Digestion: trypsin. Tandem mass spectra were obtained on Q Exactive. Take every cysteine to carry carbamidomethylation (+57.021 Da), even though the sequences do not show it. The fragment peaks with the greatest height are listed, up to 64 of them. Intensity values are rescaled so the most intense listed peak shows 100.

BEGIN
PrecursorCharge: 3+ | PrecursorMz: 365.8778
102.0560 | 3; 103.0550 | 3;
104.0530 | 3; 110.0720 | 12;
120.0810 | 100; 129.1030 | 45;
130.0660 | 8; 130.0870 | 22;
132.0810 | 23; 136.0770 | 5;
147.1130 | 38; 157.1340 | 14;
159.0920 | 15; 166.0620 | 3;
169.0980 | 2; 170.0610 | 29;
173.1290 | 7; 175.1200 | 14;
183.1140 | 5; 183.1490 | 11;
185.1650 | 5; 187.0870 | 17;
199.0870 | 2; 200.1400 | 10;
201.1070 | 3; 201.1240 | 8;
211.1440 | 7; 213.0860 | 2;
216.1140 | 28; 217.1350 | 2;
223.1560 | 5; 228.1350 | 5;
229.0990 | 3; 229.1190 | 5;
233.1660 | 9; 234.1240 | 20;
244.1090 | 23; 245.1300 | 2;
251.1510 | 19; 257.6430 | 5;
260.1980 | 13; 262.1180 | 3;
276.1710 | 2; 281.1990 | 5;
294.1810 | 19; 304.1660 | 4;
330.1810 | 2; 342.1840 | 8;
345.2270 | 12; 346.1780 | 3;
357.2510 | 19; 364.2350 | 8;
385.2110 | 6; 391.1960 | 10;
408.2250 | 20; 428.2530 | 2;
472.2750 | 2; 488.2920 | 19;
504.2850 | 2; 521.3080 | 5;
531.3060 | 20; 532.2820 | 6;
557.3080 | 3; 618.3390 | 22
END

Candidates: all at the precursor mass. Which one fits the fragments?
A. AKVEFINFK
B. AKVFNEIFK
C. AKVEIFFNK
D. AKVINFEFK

Choice A, AKVEFINFK.

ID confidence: 99%
Annotated peaks:
* 147.1130 = y1
* 294.1810 = y2
* 408.2250 = y3
* 521.3080 = y4
* 200.1400 = b2
* 428.2530 = b4
* 129.1030 = y1-18
* 130.0870 = y1-17
* 276.1710 = y2-18
* 391.1960 = y3-17
* 504.2850 = y4-17
* 183.1140 = b2-17
* 281.1990 = b3-18
* 557.3080 = b5-18
* 102.0560 = imm(E)
* 120.0810 = imm(F)